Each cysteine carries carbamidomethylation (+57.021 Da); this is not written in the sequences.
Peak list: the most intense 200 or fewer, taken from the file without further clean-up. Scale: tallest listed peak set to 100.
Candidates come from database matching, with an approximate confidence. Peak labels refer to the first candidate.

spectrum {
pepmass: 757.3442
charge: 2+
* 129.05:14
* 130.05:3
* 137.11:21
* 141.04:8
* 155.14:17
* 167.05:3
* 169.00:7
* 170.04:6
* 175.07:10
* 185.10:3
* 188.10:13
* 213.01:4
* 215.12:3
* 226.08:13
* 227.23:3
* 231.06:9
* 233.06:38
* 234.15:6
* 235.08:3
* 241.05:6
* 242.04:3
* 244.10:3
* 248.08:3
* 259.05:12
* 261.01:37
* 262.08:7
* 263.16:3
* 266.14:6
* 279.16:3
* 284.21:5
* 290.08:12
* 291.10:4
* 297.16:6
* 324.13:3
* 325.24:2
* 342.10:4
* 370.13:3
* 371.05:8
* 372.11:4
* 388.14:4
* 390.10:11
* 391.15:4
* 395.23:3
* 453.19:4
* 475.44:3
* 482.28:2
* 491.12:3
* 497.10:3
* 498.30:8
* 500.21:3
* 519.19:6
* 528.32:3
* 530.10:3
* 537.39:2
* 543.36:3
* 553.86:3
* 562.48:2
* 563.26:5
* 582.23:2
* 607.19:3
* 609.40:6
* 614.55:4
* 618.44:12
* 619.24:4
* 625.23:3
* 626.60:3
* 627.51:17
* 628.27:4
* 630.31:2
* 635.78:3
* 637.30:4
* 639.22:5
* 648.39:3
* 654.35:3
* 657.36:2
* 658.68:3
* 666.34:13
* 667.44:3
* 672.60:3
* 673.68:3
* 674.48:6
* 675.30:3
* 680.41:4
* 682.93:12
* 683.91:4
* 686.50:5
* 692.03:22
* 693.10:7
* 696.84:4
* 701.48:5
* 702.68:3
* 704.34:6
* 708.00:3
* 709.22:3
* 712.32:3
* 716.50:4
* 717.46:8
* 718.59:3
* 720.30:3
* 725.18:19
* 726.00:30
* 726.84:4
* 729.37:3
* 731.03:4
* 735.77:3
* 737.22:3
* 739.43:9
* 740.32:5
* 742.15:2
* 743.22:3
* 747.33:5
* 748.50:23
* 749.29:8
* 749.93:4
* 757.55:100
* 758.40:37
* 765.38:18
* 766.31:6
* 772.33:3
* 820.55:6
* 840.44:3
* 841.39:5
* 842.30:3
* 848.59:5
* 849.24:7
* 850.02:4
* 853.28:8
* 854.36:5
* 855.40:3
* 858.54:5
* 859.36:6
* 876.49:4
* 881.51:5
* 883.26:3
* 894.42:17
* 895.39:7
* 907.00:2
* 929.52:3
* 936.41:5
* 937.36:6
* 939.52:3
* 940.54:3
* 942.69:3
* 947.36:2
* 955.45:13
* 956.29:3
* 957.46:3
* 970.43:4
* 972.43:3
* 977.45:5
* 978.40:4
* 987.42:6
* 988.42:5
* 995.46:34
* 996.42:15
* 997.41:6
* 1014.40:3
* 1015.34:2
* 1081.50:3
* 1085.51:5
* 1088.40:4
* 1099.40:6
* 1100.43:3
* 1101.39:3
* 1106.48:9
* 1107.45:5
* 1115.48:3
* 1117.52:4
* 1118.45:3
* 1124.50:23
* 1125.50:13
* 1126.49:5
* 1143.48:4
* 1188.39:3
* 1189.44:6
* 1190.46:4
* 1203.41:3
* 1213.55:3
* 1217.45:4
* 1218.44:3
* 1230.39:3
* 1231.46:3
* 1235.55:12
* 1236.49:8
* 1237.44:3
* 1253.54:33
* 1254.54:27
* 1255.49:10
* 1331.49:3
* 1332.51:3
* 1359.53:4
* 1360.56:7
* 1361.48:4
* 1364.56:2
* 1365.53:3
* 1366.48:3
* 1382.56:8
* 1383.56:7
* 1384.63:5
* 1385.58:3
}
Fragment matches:
155.14	y1+ +K(+8)
284.21	y2+ +E
500.21	y4+ +ES
666.34	y5+ +R(+10)
765.38	y6+ +V
894.42	y7+ +E
995.46	y8+ +T
1124.50	y9+ +E
1253.54	y10+ +E
627.51	y10++
1382.56	y11+ +E
692.03	y11++
261.01	b2+ +ME
390.10	b3+ +E
519.19	b4+ +E
1014.40	b8+
1143.48	b9+ +E
1230.39	b10+ +S
1359.53	b11+ +E
137.11	y1-H2O+
266.14	y2-H2O+
482.28	y4-H2O+
747.33	y6-H2O+
977.45	y8-H2O+
1106.48	y9-H2O+
1364.56	y11-H2O+
1365.53	y11-NH3+
233.06	a2+
491.12	a4+
1331.49	a11+
748.50	parent-H2O++
391.15	b3+ isotope
667.44	y5+ isotope
766.31	y6+ isotope
895.39	y7+ isotope
1125.50	y9+ isotope
1254.54	y10+ isotope
1366.48	y11-NH3+ isotope
1383.56	y11+ isotope
Proposed sequence: MEEETEVR(+10)ESEK(+8)
Certainty: 99%
Modified residues: a heavy SILAC label on R8 and a heavy SILAC label on K12; Molecular formula: C47[13C]12H98N10[15N]6O27S; Calculated monoisotopic mass: 1512.6733 Da; Mass error: +0.4 ppm; Intensity explained: 34%; Taxon: Homo sapiens; Precursor neutral mass: 1512.674 Da

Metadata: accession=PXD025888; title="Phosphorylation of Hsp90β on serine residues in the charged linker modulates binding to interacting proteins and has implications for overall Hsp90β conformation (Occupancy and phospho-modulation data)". The sample under study is from Homo sapiens. The data come from Orbitrap Fusion. Fragment masses are of low resolution, good to about 0.5 m/z.